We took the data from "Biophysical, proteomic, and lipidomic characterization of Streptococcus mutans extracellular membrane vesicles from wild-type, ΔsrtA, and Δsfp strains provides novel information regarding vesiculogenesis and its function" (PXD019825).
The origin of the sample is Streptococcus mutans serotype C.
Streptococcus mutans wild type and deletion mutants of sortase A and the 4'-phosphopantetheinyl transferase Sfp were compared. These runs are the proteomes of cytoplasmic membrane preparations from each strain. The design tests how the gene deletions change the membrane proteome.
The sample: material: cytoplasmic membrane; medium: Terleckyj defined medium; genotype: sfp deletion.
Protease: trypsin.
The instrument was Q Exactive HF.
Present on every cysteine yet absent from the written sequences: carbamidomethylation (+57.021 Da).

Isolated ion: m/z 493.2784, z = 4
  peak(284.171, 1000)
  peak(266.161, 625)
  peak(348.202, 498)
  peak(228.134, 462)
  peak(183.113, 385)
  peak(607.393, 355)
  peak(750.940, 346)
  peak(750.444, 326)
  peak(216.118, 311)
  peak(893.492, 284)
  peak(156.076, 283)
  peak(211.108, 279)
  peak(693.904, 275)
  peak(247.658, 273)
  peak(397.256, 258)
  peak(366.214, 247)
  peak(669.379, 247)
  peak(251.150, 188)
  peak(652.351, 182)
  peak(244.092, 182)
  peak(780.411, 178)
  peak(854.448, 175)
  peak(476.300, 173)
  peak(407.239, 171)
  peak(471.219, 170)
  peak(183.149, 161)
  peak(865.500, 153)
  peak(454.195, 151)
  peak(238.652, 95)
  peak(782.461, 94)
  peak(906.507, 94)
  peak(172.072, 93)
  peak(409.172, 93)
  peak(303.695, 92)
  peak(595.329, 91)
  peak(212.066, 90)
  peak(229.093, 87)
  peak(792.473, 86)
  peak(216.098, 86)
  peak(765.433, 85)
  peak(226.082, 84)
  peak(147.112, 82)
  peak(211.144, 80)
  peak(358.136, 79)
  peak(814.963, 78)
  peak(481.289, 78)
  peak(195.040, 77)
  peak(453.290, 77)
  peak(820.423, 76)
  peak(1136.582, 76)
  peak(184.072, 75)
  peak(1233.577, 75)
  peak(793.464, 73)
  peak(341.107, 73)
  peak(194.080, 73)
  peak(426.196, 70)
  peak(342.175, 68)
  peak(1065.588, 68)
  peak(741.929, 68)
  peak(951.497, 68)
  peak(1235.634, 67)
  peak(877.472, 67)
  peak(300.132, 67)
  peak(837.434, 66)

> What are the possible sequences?
LNNEINRPINGQIPLHK
How sure: almost certain

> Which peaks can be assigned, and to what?
147.112 = y1; 211.108 = b2-NH3; 228.134 = b2; 247.658 = y4++; 266.161 = y2-H2O; 284.171 = y2; 300.132 = int. NGQ; 342.175 = b3; 348.202 = int. PLH; 358.136 = int. NNE; 397.256 = y3; 454.195 = b4-NH3; 471.219 = b4; 476.300 = y4-H2O; 481.289 = int. INRP; 607.393 = y5; 693.904 = y12++; 741.929 = y13-NH3++; 750.444 = y13++; 750.940 = y13++ M+1; 792.473 = y7; 814.963 = y14++; 854.448 = b7; 906.507 = y8; 951.497 = b8

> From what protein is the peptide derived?
Ribonucleoside-diphosphate reductase (nrdE, A0AAX1K5T3), residues 14 to 30.

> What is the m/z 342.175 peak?
m/z: 342.175 | Ion: b3 | Description: the first 3 residues (LNN), charge 1+